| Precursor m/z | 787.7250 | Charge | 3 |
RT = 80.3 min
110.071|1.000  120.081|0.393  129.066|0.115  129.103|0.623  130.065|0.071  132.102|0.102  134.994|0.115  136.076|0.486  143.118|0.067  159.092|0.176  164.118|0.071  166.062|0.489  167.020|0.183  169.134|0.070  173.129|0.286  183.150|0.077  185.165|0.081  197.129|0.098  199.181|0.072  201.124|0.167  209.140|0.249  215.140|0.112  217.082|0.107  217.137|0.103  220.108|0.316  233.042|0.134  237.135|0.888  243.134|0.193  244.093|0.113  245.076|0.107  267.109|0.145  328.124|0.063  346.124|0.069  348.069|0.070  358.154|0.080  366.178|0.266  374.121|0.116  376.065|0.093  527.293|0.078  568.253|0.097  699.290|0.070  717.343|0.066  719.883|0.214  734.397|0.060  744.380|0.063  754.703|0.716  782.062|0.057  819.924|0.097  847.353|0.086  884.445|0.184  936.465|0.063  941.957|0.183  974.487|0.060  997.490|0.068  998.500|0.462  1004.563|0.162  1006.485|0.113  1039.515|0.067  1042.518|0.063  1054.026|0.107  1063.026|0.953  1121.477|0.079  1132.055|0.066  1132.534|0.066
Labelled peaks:
ion	m/z
y1 +I	132.102
y8	1004.563
y11(2+) +YRD	719.883
y13(2+) +AE	819.924
y14(2+) +E	884.445
y15(2+) +D	941.957
y16(2+) +L	998.500
y17(2+) +E	1063.026
y18(3+) +H	754.703
b2 +VH	237.135
b3 +E	366.178
y2-H2O	243.134
y17-H2O(2+)	1054.026
a2	209.140
internal-DE-CO	217.082
internal-DE	245.076
internal-HE	267.109
imm H	110.071
imm Y	136.076
Possible identities: {"VHELDEAEYRDIRLMVMEI": "high, 90%"}
Formula: C102H165N27O33S2 | Precursor error: +1.2 ppm | Explained intensity: 54% | Cleavages seen: 9 of 18 | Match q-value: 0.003 | Taxon: Homo sapiens | Neutral mass: 2360.153 Da

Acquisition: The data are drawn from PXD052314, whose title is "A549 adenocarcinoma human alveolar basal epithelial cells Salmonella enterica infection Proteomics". The study covers Escherichia coli and Homo sapiens. Conditions of this sample: strain: A549; material: cells. No protease step here; the peptides were measured undigested. Recorded with HCD fragmentation (instrument: Orbitrap Exploris 480).